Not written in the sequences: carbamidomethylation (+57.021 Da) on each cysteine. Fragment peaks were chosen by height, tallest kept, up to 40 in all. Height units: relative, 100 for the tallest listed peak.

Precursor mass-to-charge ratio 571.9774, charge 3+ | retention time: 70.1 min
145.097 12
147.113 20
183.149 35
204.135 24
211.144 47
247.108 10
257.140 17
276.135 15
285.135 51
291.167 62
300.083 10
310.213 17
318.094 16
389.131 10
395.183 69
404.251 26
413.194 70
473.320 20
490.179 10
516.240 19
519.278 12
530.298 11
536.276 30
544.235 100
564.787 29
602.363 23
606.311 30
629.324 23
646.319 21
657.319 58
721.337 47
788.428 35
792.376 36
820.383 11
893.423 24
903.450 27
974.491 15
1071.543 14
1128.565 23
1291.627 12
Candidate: IPLVYGPADGEEGLRK [99%]
Chemical formula: C77H124N20O24; Bonds covered: 10 of 15; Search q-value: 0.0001; Organism: Fusobacterium nucleatum; Residues whose order the peaks leave open: I1-P2, L3-V4, G10-E11, G13-R15
Ion assignments: 147.113 = y1, 473.320 = y4, 602.363 = y5, 788.428 = y7, 903.450 = y8, 974.491 = y9, 1071.543 = y10, 536.276 = y10²⁺, 1128.565 = y11, 564.787 = y11²⁺, 1291.627 = y12, 646.319 = y12²⁺, 211.144 = b2, 183.149 = a2, 310.213 = PLV internal, 530.298 = PLVYG internal

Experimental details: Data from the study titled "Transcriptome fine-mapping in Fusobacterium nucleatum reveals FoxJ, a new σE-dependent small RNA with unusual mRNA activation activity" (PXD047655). Organism: Fusobacterium nucleatum subsp. nucleatum ATCC 23726. Sample conditions: strain: ATCC 23726; material: cells; genome: NZ_CP028109.1. The peptides result from digestion with trypsin. Fragmentation by HCD; spectra measured on Orbitrap Fusion.